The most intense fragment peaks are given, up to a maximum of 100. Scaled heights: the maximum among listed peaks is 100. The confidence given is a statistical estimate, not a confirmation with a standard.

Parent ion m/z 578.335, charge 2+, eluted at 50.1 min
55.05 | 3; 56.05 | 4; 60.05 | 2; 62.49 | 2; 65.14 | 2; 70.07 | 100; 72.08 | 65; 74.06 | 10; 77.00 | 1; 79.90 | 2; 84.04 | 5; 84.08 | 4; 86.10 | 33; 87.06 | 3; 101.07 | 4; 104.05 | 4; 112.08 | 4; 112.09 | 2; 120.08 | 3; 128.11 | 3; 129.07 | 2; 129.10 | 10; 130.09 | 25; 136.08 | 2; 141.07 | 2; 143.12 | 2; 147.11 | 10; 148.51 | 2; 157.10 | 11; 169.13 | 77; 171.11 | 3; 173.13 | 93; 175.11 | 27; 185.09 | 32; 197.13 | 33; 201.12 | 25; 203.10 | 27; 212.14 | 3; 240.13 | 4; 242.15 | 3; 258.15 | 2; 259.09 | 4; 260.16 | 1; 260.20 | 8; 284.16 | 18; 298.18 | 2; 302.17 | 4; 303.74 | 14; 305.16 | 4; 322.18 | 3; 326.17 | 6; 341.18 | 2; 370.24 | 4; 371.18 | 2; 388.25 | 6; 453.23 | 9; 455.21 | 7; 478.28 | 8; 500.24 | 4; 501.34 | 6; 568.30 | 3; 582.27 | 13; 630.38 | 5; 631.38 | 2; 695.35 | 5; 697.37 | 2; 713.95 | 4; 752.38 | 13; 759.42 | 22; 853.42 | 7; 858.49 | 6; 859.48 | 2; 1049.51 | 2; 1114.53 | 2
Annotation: 147.11 -> y1 +K; 260.20 -> y2 +L; 388.25 -> y3 +Q; 501.34 -> y4 +L; 630.38 -> y5 +E; 759.42 -> y6 +E; 858.49 -> y7 +V; 478.28 -> y8^2 +P; 201.12 -> b2 +SL; 298.18 -> b3 +P; 129.10 -> y1-H2O; 130.09 -> y1-NH3; 60.05 -> a1; 173.13 -> a2; 169.13 -> internal PV-CO; 197.13 -> internal PV; 242.15 -> internal LQ; 259.09 -> internal EE; 326.17 -> internal PVE; 455.21 -> internal PVEE; 500.24 -> internal EELQ; 568.30 -> internal PVEEL; 70.07 -> imm P; 72.08 -> imm V; 84.04 -> imm E-H2O; 84.08 -> imm K-NH3; 86.10 -> imm L/I; 101.07 -> imm Q
What it could be: {"SLPVEELQLK": 0.99}
Modified residues: none
Formula: C52H90N12O17
Calculated mass: 1154.6547 Da
Explained intensity: 68%
Backbone bonds with an ion: 8 of 9

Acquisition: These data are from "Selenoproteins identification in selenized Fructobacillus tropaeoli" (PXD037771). The specimen is from Fructobacillus tropaeoli. Experimental condition: strain: CRL 2034; material: cell-free extract; medium: MRSf; time: 24 h growth; extract: size-exclusion chromatography selenium peak fraction, trypsin digest. The proteins had been digested by trypsin. Precursors were fragmented using HCD; instrument: Q Exactive HF.